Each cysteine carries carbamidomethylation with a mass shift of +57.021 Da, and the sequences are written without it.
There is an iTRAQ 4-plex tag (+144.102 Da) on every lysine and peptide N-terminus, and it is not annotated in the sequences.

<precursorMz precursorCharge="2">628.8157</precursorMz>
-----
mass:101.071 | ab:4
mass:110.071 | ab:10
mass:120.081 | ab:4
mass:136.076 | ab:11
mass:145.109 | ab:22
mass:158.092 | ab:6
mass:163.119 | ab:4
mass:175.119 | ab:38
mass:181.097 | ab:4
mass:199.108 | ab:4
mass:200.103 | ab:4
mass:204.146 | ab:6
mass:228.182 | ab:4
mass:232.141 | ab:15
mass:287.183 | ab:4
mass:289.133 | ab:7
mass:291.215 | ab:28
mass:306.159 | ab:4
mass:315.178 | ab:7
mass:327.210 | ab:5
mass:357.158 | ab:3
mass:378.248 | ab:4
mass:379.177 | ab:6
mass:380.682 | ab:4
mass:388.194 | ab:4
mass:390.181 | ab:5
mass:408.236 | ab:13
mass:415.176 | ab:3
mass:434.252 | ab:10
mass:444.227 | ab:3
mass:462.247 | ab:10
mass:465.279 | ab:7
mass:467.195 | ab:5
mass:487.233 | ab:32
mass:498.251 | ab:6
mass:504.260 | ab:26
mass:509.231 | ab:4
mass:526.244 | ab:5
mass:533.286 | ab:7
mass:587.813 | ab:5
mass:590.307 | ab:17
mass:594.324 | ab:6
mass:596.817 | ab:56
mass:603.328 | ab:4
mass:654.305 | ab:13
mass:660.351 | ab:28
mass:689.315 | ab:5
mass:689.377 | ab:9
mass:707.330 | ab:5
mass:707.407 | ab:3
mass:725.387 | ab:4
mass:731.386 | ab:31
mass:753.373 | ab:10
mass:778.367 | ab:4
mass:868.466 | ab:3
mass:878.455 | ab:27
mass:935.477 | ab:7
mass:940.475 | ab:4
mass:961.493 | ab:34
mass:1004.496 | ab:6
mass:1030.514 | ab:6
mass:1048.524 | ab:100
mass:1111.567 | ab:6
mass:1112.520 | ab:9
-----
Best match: SM[+15.9949]FAGVPTMR
Confidence in the match: 99%
Other candidates: none
Modifications: oxidation on M2
Calculated mass: 1255.6175 Da
Mass error: -0.5 ppm
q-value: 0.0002
Source protein: Surfeit locus protein 4 (Surf4, Q64310)
Residues: 140-149
Precursor neutral mass: 1255.617 Da
Ion assignments: imm F at 120.081 | tag ion at 145.109 | y1-NH3 at 158.092 | y1 at 175.119 | a1 at 204.146 | b1 at 232.141 | y2-NH3 at 289.133 | y2 at 306.159 | b2-CH4SO at 315.178 | b2 at 379.177 | y3-NH3 at 390.181 | b3-CH4SO at 462.247 | y4-NH3 at 487.233 | a3 at 498.251 | y4 at 504.260 | b3 at 526.244 | b4-CH4SO at 533.286 | b5-CH4SO at 590.307 | precursor-CH4SO²⁺ at 596.817 | y5 at 603.328 | b5 at 654.305 | y6 at 660.351 | b6-CH4SO at 689.377 | y7 at 731.386 | b6 at 753.373 | y8 at 878.455 | y9-CH4SO at 961.493

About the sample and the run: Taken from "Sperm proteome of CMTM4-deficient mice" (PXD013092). Sampled organism(s): Mus musculus. The proteins had been digested by trypsin. Note that the instrument was Q Exactive.